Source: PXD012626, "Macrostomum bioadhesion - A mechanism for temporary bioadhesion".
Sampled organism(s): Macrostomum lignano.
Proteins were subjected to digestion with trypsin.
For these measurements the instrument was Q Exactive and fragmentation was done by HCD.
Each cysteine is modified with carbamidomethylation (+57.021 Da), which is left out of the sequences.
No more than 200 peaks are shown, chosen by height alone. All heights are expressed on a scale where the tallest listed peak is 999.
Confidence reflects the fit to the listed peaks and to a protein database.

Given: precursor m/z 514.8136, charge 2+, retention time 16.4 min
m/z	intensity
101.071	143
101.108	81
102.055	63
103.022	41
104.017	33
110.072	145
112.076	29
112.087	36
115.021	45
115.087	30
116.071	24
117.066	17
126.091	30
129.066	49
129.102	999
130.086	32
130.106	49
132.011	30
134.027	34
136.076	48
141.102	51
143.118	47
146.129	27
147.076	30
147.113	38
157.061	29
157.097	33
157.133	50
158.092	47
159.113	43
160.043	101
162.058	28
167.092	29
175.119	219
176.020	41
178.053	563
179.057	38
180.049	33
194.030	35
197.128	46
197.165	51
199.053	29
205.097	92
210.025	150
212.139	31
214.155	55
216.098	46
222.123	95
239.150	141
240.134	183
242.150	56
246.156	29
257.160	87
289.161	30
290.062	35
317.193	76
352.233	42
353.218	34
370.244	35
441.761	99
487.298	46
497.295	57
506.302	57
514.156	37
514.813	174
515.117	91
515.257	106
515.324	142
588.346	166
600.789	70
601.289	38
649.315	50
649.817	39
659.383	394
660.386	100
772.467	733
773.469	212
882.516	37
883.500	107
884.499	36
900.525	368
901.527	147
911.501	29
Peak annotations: 147.113 (y(1) +K), 659.383 (y(5)), 772.467 (y(6) +I), 900.525 (y(7) +Q), 257.160 (b(2) +KQ), 370.244 (b(3) +I), 882.516 (b(7)), 441.761 (b(7)++), 129.102 (y(1)-H2O), 130.086 (y(1)-NH3), 883.500 (y(7)-NH3), 239.150 (b(2)-H2O), 240.134 (b(2)-NH3), 352.233 (b(3)-H2O), 353.218 (b(3)-NH3), 101.108 (a(1)), 506.302 (parent-NH3++), 514.813 (parent++), 101.071 (Q immonium), 130.106 (y(1)-H2O iso1), 660.386 (y(5) iso1), 773.469 (y(6) iso1), 884.499 (y(7)-NH3 iso1), 901.527 (y(7) iso1)
Peptide: KQIKQQQK
Certainty: 0.85
Modifications: none | Molecular formula: C44H81N15O13 | Monoisotopic mass: 1027.6138 Da | Error: -1.1 ppm | Intensity explained: 53% | Neutral mass: 1027.613 Da